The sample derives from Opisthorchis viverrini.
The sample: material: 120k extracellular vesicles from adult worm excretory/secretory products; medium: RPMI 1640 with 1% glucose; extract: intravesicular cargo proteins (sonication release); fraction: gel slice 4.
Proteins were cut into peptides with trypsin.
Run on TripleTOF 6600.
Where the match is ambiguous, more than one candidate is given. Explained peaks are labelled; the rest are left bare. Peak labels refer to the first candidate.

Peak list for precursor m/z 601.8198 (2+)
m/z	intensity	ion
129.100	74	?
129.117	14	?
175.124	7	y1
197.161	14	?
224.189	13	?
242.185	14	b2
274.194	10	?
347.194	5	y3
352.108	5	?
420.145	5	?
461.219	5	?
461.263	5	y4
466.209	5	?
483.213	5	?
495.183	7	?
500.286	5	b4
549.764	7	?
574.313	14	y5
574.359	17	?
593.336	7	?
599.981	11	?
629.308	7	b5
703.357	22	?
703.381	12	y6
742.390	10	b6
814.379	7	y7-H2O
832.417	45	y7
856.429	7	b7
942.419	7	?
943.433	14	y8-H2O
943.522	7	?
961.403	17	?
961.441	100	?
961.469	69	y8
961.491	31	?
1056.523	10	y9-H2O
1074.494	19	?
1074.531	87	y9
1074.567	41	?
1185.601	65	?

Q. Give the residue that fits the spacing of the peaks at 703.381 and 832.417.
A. The step is 129.036; glutamate (E) has residue mass 129.043 and matches it.

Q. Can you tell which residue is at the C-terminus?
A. R (arginine).

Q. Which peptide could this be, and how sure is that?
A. KIEEELNTAR
Estimated confidence: 0.99
Close rivals: none

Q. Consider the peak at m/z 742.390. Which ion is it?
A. The ion observed at m/z 742.390 is b6. It represents the first 6 residues (KIEEEL), charge 1+.

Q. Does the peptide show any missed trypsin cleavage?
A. 1; cleavage was missed after K1.

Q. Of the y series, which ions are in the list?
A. y1, y3, y4, y5, y6, y7, y8 and y9.

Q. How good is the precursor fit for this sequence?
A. Calculated m/z: 601.8224; error: -4.3 ppm.